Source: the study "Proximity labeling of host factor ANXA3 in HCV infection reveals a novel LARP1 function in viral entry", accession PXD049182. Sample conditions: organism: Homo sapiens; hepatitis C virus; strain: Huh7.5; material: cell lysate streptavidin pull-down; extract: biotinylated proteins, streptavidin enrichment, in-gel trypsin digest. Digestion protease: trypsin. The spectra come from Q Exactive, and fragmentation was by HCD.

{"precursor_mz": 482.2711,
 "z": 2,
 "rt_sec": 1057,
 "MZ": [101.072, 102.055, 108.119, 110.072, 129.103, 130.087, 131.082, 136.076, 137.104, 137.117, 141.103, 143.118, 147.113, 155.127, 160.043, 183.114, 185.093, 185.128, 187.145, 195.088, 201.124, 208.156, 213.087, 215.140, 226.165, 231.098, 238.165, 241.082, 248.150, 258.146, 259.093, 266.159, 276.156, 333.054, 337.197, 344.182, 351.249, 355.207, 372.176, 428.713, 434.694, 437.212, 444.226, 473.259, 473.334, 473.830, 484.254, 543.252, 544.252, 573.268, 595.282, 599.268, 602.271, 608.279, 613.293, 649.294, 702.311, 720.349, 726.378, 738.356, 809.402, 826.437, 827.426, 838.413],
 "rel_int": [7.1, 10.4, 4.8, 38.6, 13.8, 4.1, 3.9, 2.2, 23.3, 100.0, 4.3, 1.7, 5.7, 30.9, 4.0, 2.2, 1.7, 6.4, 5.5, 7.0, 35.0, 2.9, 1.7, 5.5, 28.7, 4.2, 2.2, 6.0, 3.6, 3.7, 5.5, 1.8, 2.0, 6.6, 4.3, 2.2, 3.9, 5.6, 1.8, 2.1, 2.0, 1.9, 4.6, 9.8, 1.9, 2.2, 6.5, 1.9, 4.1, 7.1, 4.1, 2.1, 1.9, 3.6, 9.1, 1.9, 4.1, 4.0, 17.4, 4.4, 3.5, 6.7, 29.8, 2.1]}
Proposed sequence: K(+8.01)TLEEEAK(+8.01)
Probability: 99%
Chemical formula: C28[13C]12H70N6[15N]4O16; Monoisotopic mass: 962.5255 Da; Mass error: +2.2 ppm; Matched intensity: 48%; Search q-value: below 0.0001; Measured neutral mass: 962.528 Da; Order not fixed by the main ion series: none
Labelled peaks:
y1: 155.127
y2: 226.165
y3: 355.207
y4: 484.254
y5: 613.293
y6: 726.378
y7: 827.426
b2: 238.165
b3: 351.249
y1-H2O: 137.117
y2-H2O: 208.156
y3-H2O: 337.197
y5-H2O: 595.282
int TLE: 344.182
int LEE: 372.176
imm(E): 102.055